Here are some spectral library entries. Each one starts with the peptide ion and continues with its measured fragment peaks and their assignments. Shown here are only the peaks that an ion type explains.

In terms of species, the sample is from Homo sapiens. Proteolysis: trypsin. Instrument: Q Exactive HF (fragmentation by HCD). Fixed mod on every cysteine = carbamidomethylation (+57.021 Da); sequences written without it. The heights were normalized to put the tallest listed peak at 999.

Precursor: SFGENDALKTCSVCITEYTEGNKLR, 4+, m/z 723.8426
[205.098,28] <int FG>
[207.113,999] <a2>
[235.107,131] <b2>
[292.131,58] <b3>
[301.114,39] <int GEN>
[409.229,35] <y7²⁺>
[490.762,56] <y8²⁺>
[587.366,122] <y5>
[605.800,53] <y10²⁺>
[662.344,64] <y11²⁺>
[716.406,132] <y6>
[742.368,93] <y12²⁺>
[817.454,191] <y7>
[824.720,36] <y21³⁺>
[835.418,59] <y14²⁺>
[886.761,201] <y23³⁺>
[962.500,34] <y8-H2O>
[965.949,88] <y16²⁺>
[980.517,173] <y8>
[1030.003,69] <y17²⁺>
[1086.551,41] <y18²⁺>
[1109.566,170] <y9>
[1210.609,261] <y10>
[1323.681,52] <y11>
[1483.726,62] <y12>
Assignment confidence: 99%

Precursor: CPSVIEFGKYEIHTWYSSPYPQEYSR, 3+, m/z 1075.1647
[230.097,193] <a2>
[258.090,234] <b2>
[327.112,454] <b3-H2O>
[345.123,515] <b3>
[416.194,183] <a4>
[425.210,112] <y3>
[426.181,661] <b4-H2O>
[444.191,362] <b4>
[557.277,241] <b5>
[686.320,186] <b6>
[762.337,114] <y6-NH3>
[779.368,507] <y6>
[822.403,190] <b14-H2O²⁺>
[831.418,136] <b14²⁺>
[915.432,121] <b15-H2O²⁺>
[924.432,153] <b15²⁺>
[942.430,109] <y7>
[1039.488,999] <y8>
[1069.162,137] <p-H2O³⁺>
[1126.515,533] <y9>
[1187.052,96] <y19-H2O²⁺>
[1196.056,105] <y19²⁺>
[1213.549,812] <y10>
[1261.074,106] <y20-NH3²⁺>
[1310.588,97] <b11>
[1325.097,111] <y21-H2O²⁺>
[1325.603,216] <y21-NH3²⁺>
[1334.105,227] <y21²⁺>
[1376.615,831] <y11>
[1382.152,166] <y22-NH3²⁺>
[1390.679,392] <y22²⁺>
[1391.152,569] <b23-H2O²⁺>
[1423.697,109] <b12>
[1562.686,640] <y12>
[1663.755,586] <y13>
[1800.766,280] <y14>
Assignment confidence: 99%

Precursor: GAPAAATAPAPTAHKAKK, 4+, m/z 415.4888
[129.066,160] <b2>
[129.103,542] <y1-H2O>
[130.087,86] <y1-NH3>
[147.113,142] <y1>
[226.118,89] <b3>
[240.135,291] <int APA>
[244.131,42] <int AAT>
[275.208,31] <y2>
[297.156,105] <b4>
[311.173,173] <int APAA>
[346.245,52] <y3>
[350.215,264] <y10³⁺>
[368.194,99] <b5>
[392.248,55] <y7²⁺>
[411.232,38] <p-NH3⁴⁺>
[412.219,117] <int PAAAT>
[431.768,179] <y8-H2O²⁺>
[439.231,72] <b6>
[440.772,999] <y8²⁺>
[474.337,68] <y4>
[476.291,176] <y9²⁺>
[483.254,136] <int PAAATA>
[512.287,36] <a7>
[515.809,42] <y10-H2O²⁺>
[522.268,85] <b7-H2O>
[524.817,328] <y10²⁺>
[535.296,60] <int PTAHK>
[540.282,64] <b7>
[560.340,52] <y11²⁺>
[606.338,67] <int PTAHKA>
[611.403,56] <y5>
[681.900,40] <y14²⁺>
[682.429,91] <y6>
[783.485,101] <y7>
[880.536,348] <y8>
[1048.629,59] <y10>
Assignment confidence: 99%

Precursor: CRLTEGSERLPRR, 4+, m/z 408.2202
[133.043,83] <a1>
[157.109,56] <y1-H2O>
[175.119,556] <y1>
[187.145,218] <int LT-CO>
[215.139,64] <int LT>
[231.097,50] <int TE>
[233.158,428] <y5³⁺>
[257.134,91] <b4-H2O²⁺>
[266.140,73] <b4²⁺>
[300.113,222] <b2-NH3>
[317.139,274] <b2>
[321.655,92] <b5-H2O²⁺>
[324.190,999] <y8³⁺>
[340.721,60] <y5-NH3²⁺>
[349.231,68] <y5²⁺>
[367.201,112] <y9³⁺>
[400.885,84] <y10³⁺>
[402.235,82] <a3>
[403.719,544] <p-H2O⁴⁺>
[403.967,657] <p-NH3⁴⁺>
[405.240,132] <y6-NH3²⁺>
[430.222,283] <b3>
[438.582,120] <y11³⁺>
[448.757,184] <y7-NH3²⁺>
[457.269,108] <y7²⁺>
[477.269,644] <y8-NH3²⁺>
[485.781,369] <y8²⁺>
[485.918,242] <b12³⁺>
[503.273,70] <a4>
[513.260,188] <b4-H2O>
[531.272,273] <b4>
[541.301,59] <y9-H2O²⁺>
[541.790,193] <y9-NH3²⁺>
[545.258,72] <b9²⁺>
[550.300,255] <y9²⁺>
[592.315,72] <y10-NH3²⁺>
[600.822,72] <y10²⁺>
[660.313,241] <b5>
[933.410,54] <b8>
Assignment confidence: 99%